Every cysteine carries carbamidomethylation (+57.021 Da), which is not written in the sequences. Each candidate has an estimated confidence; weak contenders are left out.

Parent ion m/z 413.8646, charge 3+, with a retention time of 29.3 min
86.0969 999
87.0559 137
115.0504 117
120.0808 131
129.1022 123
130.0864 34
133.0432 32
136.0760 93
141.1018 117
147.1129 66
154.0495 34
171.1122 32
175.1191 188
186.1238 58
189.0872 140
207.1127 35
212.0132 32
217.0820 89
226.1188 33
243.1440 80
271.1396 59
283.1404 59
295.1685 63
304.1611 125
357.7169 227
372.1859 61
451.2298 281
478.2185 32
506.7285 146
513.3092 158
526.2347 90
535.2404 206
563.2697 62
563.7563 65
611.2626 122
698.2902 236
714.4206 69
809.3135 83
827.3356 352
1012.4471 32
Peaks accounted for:
175.1191: y1 +R
304.1611: y2 +E
451.2298: y3 +F
226.1188: y3^2
611.2626: y4 +C
698.2902: y5 +S
827.3356: y6 +E
535.2404: y7^2 +K(+114.04)
563.7563: y8^2 +G
171.1122: b2 +IG
526.2347: y7-H2O^2
189.0872: internal ES-CO
217.0820: internal ES
372.1859: internal K(+114.04)E
86.0969: L/I immonium
120.0808: F immonium
133.0432: C(cam) immonium
Best match: IGK(+114.04)ESCFER
Conf.: confident
Elemental formula: C51H82N16O18S
Cleavages seen: 8 of 8
Residues whose order the peaks leave open: none

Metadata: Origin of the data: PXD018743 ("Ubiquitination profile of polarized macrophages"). Sample: Mus musculus. The peptides result from digestion with trypsin. MS instrument: Q Exactive | fragmentation: HCD.